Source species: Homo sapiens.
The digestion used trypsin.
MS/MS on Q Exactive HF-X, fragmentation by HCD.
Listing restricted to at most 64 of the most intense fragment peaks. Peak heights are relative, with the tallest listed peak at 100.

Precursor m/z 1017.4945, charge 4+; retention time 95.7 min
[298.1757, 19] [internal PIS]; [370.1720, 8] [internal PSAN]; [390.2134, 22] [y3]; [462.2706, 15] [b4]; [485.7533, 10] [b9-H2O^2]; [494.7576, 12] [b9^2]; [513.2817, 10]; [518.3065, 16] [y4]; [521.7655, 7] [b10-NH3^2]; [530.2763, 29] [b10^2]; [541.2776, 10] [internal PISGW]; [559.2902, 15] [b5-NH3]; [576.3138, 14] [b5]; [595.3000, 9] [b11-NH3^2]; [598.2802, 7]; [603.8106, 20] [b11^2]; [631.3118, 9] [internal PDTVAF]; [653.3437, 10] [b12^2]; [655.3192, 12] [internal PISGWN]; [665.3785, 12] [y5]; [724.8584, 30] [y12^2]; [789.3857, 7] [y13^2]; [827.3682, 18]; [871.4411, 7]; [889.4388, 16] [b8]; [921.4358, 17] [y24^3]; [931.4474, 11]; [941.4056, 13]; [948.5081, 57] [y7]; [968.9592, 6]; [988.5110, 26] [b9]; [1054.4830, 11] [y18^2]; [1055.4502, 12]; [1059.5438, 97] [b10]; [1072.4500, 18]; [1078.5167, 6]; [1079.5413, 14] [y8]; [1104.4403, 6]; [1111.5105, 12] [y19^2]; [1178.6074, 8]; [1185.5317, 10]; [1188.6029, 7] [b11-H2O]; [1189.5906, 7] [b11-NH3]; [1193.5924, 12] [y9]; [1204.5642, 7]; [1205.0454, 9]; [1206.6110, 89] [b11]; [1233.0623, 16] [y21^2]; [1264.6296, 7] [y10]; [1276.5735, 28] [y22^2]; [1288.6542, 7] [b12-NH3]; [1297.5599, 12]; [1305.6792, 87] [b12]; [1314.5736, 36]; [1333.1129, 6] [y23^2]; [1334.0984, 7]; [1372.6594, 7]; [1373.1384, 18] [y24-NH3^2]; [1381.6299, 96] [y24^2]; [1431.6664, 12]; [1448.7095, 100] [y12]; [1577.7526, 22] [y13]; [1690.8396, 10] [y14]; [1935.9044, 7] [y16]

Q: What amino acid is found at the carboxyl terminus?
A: K, that is, lysine.

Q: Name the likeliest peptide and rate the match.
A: KIGYNPDTVAFVPISGWNGDNMLEPSANMPWFKGWK, probability 0.99

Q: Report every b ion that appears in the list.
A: b4, b5, b8, b9, b10, b11 and b12.

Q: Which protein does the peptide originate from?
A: Elongation factor 1-alpha 1 (EEF1A1, P68104), residues 180 to 215 (shared; other genes: 1).

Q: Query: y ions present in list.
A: y3, y4, y5, y7, y8, y9, y10, y12, y13, y14, y16, y18, y19, y21, y22, y23 and y24.

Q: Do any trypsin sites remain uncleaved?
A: Missed sites: 2, after K1 and K33.